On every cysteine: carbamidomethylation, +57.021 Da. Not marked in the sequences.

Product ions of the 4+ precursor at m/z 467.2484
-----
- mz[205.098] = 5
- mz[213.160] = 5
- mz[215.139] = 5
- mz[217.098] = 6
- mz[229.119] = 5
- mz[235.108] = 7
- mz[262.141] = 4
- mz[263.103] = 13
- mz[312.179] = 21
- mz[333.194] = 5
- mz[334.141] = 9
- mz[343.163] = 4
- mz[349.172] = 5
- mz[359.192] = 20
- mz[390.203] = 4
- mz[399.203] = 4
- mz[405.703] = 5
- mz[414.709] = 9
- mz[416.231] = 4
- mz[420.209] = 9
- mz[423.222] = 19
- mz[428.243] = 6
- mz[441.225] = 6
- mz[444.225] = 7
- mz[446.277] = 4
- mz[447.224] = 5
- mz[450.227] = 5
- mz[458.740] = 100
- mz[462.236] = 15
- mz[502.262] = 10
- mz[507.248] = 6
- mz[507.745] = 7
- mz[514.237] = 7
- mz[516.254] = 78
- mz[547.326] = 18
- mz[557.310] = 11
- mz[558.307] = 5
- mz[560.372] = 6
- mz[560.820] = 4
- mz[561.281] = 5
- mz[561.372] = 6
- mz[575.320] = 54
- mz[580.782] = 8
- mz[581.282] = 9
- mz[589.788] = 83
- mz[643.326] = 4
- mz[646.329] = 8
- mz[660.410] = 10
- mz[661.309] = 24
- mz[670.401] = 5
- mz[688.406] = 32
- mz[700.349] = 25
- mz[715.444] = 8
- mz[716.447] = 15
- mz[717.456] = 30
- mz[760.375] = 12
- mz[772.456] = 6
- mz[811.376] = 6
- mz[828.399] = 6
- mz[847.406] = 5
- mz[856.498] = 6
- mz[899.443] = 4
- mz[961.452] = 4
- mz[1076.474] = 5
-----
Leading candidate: KGFELLFDAQGSQNRR
Confidence in the match: very strong
PTMs: none
Calculated monoisotopic mass: 1864.9544 Da
Protein: Apolipophorin isoform X1 (LOC113521068, A0A6J1X726)
Species: Galleria mellonella
Precursor neutral mass: 1864.964 Da
Order not shown by the fragments: K1-F3, G11-R16
Peaks accounted for:
m/z 458.740: y8++
m/z 589.788: y10++
m/z 516.254: y9++
m/z 575.320: b5
m/z 688.406: b6
m/z 700.349: y6-NH3
m/z 359.192: y6++
m/z 423.222: y7++
m/z 547.326: a5
m/z 462.236: b4
m/z 263.103: internal-FD
m/z 557.310: b5-H2O
m/z 660.410: a6
m/z 334.141: internal-GFE
m/z 581.282: y10-H2O++ 13C
m/z 414.709: y7-NH3++
m/z 580.782: y10-H2O++
m/z 646.329: y11++
m/z 444.225: b4-H2O
m/z 507.745: y9-NH3++
m/z 235.108: internal-FD-CO
m/z 507.248: y9-H2O++
m/z 450.227: y8-NH3++
m/z 447.224: internal-GFEL
m/z 205.098: internal-GF
m/z 333.194: b3
m/z 899.443: y8-NH3
m/z 643.326: y5-NH3
m/z 390.203: internal-FEL

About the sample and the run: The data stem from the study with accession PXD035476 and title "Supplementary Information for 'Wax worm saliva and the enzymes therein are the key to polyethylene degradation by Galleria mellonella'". Species sampled: Galleria mellonella. Recorded for this sample: material: saliva; time: larva; medium: beeswax. The proteins had been digested by trypsin. The instrument in this experiment was Q Exactive HF.